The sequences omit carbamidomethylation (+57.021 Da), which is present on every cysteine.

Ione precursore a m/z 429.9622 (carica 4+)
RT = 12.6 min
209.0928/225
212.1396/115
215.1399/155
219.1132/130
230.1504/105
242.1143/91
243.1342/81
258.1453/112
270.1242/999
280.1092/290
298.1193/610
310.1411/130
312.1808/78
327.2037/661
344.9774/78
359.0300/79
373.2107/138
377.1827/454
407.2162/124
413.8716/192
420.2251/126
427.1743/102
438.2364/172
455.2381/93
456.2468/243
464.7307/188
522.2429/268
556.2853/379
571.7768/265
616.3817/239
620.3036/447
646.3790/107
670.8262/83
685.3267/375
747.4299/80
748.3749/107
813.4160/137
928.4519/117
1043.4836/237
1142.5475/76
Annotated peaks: 312.1808 = y2 +HR, 455.2381 = y3 +E[+14.0157], 556.2853 = y4 +T, 685.3267 = y5 +E, 813.4160 = y6 +K, 407.2162 = y6^2+, 928.4519 = y7 +D, 464.7307 = y7^2+, 1043.4836 = y8 +D, 522.2429 = y8^2+, 1142.5475 = y9 +V, 571.7768 = y9^2+, 620.3036 = y10^2+ +P, 413.8716 = y10^3+, 670.8262 = y11^2+ +T, 219.1132 = b2 +AF, 377.1827 = b4 +GT, 230.1504 = internal KE-CO, 258.1453 = internal KE
Candidate: AFGTTPVDDKETE[+14.0157]HR
How sure: fairly confident
Error: +4.8 ppm
Intensity explained: 44%

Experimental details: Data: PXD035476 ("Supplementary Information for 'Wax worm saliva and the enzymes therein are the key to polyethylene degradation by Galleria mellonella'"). Species: Galleria mellonella. The sample: material: saliva; time: larva; medium: beeswax. Digestion protease: trypsin. Recorded on Q Exactive HF.